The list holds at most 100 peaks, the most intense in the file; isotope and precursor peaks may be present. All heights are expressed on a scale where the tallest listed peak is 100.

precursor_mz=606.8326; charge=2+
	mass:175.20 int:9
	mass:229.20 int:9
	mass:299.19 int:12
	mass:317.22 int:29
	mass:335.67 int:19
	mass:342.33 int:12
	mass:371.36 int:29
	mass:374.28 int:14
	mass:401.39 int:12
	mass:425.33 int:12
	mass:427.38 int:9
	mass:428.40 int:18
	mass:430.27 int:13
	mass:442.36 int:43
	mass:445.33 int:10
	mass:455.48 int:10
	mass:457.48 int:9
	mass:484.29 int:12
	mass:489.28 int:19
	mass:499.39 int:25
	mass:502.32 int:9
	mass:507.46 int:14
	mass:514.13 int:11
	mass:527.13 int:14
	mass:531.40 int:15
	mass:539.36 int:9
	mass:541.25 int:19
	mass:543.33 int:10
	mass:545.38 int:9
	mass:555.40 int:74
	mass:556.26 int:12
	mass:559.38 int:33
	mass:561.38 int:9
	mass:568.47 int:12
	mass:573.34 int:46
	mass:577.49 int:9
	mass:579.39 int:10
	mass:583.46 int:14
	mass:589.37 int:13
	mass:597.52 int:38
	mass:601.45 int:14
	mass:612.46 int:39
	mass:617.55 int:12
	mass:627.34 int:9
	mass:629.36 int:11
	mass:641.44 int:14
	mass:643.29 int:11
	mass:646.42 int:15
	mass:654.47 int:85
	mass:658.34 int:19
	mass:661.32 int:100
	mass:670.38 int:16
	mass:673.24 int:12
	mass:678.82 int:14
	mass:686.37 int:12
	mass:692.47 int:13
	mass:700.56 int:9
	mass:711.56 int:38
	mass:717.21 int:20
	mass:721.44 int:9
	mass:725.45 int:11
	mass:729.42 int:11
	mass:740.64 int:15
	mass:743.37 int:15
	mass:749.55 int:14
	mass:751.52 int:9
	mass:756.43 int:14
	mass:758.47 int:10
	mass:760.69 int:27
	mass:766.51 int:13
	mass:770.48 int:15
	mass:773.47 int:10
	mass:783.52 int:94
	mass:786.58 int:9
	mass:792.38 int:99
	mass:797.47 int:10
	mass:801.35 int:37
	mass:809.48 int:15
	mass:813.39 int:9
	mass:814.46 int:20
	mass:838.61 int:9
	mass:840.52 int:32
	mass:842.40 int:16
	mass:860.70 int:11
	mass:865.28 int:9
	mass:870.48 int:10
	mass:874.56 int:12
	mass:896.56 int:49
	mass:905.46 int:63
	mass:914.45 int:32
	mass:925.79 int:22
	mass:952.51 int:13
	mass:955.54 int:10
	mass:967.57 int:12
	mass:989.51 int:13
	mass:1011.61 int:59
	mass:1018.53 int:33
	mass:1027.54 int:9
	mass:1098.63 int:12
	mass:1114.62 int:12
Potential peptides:
#1 [+57.0215]-GSDLEVIAPVR | 75%
#2 GSD[+57.0215]LEVIAPVR | 10%
#3 something else | 15%
The site of the modification is ambiguous.
Observed mass: 1211.651 Da
Peak identities, assuming the first:
y1 175.20
b3-H2O 299.19
b3 317.22
y3 371.36
y4-NH3 425.33
b4 430.27
y4 442.36
b5-H2O 541.25
y5 555.40
y5 13C 556.26
b5 559.38
parent-H2O^2 597.52
y6 654.47
b6 658.34
y7-NH3 766.51
y7 783.52
b8 842.40
y8 896.56
y9 1011.61
y10 1098.63

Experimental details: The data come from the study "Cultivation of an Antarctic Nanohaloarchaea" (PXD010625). Conditions of this sample: run type: fraction series; organism: Candidatus Nanohaloarchaeum antarcticus with Halorubrum lacusprofundi (enrichment co-culture); material: cells (whole cell protein extract); extract: SDS-PAGE gel slice, in-gel trypsin digest; fraction: gel slice 52-95 kDa. Peptides were generated by digestion with trypsin. The data come from Orbitrap Fusion Lumos. Fragment masses are of low resolution, good to about 0.5 m/z.